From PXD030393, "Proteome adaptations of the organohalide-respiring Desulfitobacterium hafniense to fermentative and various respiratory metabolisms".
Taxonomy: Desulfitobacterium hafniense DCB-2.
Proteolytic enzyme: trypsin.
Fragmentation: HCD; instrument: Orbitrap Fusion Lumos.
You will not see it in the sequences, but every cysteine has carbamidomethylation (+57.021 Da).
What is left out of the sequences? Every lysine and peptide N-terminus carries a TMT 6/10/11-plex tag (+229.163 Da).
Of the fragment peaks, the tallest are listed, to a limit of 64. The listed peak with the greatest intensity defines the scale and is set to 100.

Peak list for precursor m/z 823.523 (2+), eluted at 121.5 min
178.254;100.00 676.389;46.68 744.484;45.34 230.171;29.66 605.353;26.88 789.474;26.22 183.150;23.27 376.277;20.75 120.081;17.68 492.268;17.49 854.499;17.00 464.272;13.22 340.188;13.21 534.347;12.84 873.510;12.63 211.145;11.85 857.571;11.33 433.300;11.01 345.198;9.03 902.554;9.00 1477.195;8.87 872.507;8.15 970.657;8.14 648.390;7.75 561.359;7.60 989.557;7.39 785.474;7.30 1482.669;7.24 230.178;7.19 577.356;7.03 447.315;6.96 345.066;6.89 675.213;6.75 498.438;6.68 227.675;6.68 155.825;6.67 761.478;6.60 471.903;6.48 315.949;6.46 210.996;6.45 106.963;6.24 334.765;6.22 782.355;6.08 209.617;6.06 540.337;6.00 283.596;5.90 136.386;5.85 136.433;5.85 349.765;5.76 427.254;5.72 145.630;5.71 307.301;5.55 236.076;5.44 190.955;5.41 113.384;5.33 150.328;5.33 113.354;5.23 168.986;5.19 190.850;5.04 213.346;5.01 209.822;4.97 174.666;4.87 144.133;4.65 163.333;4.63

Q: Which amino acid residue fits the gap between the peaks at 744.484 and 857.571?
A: That is a gap of 113.087, so it matches leucine or isoleucine (L/I) (residue mass 113.084).

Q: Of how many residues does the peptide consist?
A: The peptide is 11 residues long.

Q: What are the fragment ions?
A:
| m/z | ion |
|---|---|
| 676.389 | b4 |
| 744.484 | y5 |
| 230.171 | intact tag |
| 605.353 | b3 |
| 789.474 | b5 |
| 376.277 | y1 |
| 120.081 | Imm-F |
| 492.268 | b2 |
| 464.272 | a2 |
| 534.347 | y3 |
| 857.571 | y6 |
| 345.198 | b1 |
| 902.554 | b6 |
| 970.657 | y7 |
| 648.390 | a4 |
| 577.356 | a3 |
| 447.315 | y2 |
| 761.478 | a5 |

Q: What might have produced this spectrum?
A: DFLAILPISAK 0.99

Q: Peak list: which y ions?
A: y1, y2, y3, y5, y6 and y7.

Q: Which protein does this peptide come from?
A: GTPase Era (era, B8FUL0), residues 150 to 160.

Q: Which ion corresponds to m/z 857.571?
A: m/z 857.571 corresponds to y6, i.e. the last 6 residues (LPISAK), charge 1+.

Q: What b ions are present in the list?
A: b1, b2, b3, b4, b5 and b6.